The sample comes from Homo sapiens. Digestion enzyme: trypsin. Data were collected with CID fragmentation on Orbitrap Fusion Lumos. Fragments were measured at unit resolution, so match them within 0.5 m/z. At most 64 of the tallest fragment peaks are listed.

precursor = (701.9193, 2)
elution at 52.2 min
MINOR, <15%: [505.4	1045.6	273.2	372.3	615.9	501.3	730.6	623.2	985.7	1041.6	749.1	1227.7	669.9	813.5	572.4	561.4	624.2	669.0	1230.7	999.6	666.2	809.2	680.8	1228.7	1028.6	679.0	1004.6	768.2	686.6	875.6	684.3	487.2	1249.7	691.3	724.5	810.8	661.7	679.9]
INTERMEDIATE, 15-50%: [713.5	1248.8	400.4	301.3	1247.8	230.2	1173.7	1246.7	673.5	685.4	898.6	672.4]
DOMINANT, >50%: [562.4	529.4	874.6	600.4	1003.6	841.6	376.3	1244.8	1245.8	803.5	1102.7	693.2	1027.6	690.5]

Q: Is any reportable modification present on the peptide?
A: Yes, it carries a TMT 6/10/11-plex tag on the N-terminus and a TMT 6/10/11-plex tag on K9.

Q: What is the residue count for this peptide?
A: Its length is 9 residues.

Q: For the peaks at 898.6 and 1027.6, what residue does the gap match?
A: They sit 129.0 apart, and that matches glutamate (E) (residue mass 129.0).

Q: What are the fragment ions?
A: y1 at 376.3; y2 at 505.4; y3 at 562.4; y4 at 690.5; y5 at 803.5; y6 at 874.6; y7 at 1003.6; y8 at 1102.7; b1 at 301.3; b2 at 400.4; b3 at 529.4; b4 at 600.4; b5 at 713.5; b6 at 841.6; b7 at 898.6; b8 at 1027.6; y4-H2O at 672.4; y4-NH3 at 673.5; y7-H2O at 985.7; a1 at 273.2; a2 at 372.3; a3 at 501.3; a4 at 572.4; a6 at 813.5; a8 at 999.6; precursor-H2O++ at 693.2; y4 isotope at 691.3; y6 isotope at 875.6; y7 isotope at 1004.6; b8 isotope at 1028.6

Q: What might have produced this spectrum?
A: [TMT6plex]-AVEALQGEK[TMT6plex] [very strong, 99%]

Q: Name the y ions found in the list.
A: y1, y2, y3, y4, y5, y6, y7 and y8.